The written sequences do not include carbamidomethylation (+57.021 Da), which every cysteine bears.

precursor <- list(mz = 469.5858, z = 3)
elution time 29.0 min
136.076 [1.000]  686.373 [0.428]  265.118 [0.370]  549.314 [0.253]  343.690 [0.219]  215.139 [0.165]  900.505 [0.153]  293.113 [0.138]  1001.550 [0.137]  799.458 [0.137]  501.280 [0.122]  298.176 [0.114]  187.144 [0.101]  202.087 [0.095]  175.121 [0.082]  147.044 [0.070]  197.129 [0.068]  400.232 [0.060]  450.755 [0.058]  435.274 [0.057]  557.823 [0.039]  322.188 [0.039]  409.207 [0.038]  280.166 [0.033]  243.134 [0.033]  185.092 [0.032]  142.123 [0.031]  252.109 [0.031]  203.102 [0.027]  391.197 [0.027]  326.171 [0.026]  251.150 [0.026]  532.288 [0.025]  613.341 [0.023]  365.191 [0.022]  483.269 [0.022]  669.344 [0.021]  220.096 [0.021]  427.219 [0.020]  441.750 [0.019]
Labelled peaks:
y1	175.12
y2	322.19
y3	435.27
y4	549.31
y5	686.37
y5++	343.69
y6	799.46
y6++	400.23
y7	900.51
y7++	450.76
y8	1001.55
y8++	501.28
y9++	557.82
b2	293.11
y4-NH3	532.29
y5-NH3	669.34
y7-H2O++	441.75
y10-H2O++	613.34
a2	265.12
int. TT-H2O	185.09
int. IT-CO	187.14
int. IT-H2O	197.13
int. TT	203.10
int. IT	215.14
int. EI	243.13
int. IH	251.15
int. HN	252.11
int. IHN	365.19
immonium Y	136.08
ID: YEITTIHNLFR
Confidence in the match: 99%
Other candidates: none close
Mods: none
Formula: C65H99N17O18
Precursor error: +0.1 ppm
Cleavages seen: 9 of 10
Protein match: Heparin cofactor 2 (SERPIND1, P05546)
Protein positions: 193-203
Species: Homo sapiens
Observed mass: 1405.736 Da
Stretches of unproven order: Y1-E2

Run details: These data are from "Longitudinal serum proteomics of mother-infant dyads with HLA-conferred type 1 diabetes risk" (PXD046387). Species: Homo sapiens. Recorded for this sample: material: serum; clinical group: HLA-conferred type 1 diabetes risk; time: time of delivery. enzyme=trypsin. The instrument was Q Exactive HF, and the fragmentation method was HCD.